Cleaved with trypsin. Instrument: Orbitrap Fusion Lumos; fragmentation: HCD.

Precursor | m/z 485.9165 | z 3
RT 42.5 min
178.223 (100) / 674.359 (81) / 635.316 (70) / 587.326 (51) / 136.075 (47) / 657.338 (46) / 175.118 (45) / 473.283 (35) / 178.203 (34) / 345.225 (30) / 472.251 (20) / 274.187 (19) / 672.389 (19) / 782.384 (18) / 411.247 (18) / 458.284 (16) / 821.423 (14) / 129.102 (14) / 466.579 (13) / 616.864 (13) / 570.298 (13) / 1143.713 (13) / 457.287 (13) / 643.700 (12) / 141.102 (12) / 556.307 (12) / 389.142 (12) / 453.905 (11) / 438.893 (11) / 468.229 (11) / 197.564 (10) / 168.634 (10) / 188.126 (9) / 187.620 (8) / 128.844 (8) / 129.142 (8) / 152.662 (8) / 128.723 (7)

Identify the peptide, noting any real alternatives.
K(gg)AGTYFSNQAVR - very high

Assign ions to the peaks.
{"136.075": "Y immonium", "175.118": "y1", "274.187": "y2", "345.225": "y3", "472.251": "b4", "473.283": "y4", "570.298": "y5-NH3", "587.326": "y5", "635.316": "b5", "657.338": "y6-NH3", "674.359": "y6", "782.384": "b6", "821.423": "y7"}

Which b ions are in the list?
b4, b5 and b6.

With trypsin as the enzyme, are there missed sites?
None present.

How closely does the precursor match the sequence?
The computed m/z is 485.9162; the error is therefore +0.7 ppm.

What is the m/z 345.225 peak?
Peak at m/z 345.225, assigned y3: the last 3 residues (AVR), charge 1+.